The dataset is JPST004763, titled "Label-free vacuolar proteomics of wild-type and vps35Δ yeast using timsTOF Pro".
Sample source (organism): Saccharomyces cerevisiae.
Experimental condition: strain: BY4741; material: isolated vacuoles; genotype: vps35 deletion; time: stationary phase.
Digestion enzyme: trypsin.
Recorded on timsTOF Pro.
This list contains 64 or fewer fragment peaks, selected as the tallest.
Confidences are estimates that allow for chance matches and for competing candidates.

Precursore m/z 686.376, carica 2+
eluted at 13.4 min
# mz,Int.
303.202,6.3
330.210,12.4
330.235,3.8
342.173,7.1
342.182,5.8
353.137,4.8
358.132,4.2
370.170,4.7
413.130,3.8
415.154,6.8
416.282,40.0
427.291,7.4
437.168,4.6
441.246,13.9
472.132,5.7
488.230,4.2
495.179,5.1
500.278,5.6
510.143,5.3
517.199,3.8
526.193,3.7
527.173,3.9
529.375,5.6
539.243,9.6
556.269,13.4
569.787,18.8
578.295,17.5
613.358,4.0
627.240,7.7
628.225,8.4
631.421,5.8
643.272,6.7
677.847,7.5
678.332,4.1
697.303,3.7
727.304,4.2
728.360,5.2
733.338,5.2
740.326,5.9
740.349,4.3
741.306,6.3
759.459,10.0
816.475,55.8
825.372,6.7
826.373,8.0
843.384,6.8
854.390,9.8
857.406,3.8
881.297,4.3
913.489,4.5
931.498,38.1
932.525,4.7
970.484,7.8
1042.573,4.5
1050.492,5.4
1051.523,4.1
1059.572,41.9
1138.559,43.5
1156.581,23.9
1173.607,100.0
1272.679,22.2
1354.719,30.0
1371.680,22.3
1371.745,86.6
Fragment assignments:
303.202,y3
416.282,y4
529.375,y5
759.459,y7
816.475,y8
931.498,y9
1059.572,y10
1173.607,y11
1272.679,y12
441.246,b4
556.269,b5
843.384,b8
913.489,y9-H2O
1156.581,y11-NH3
578.295,y11-H2O 2+
539.243,b5-NH3
825.372,b8-H2O
826.373,b8-NH3
1051.523,b10-H2O
1371.745,precursor
342.173,int. VNQ
358.132,int. NQD
415.154,int. NQDG
427.291,int. TILV
Best candidate: VVNQDGETILVGK [99%]
Mods: none
Calculated monoisotopic mass: 1370.7405 Da
Bonds covered: 9 of 12
Organism: Saccharomyces cerevisiae
Neutral mass: 1370.737 Da
Order not fixed by the main ion series: E7-T8, V11-K13